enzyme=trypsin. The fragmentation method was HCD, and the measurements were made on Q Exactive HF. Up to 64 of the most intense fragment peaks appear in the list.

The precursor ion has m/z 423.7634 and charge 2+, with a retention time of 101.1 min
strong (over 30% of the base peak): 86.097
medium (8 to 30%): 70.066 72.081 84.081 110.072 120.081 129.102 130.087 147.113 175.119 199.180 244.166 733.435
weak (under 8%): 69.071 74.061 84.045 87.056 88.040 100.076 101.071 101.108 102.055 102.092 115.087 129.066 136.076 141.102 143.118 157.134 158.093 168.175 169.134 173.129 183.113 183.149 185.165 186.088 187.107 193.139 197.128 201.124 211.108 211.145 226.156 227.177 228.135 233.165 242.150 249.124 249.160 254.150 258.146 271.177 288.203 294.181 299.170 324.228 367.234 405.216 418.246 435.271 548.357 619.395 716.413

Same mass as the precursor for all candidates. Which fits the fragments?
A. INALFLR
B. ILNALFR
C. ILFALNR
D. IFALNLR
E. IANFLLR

Best fit: A

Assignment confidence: firm
Matched peaks: 86.097 = Imm-L/I | 87.056 = Imm-N | 120.081 = Imm-F | 158.093 = y1-17 | 175.119 = y1 | 186.088 = internal NA | 211.108 = b2-17 | 228.135 = b2 | 271.177 = a3 | 288.203 = y2 | 299.170 = b3 | 418.246 = y3-17 | 435.271 = y3 | 548.357 = y4 | 619.395 = y5 | 716.413 = y6-17 | 733.435 = y6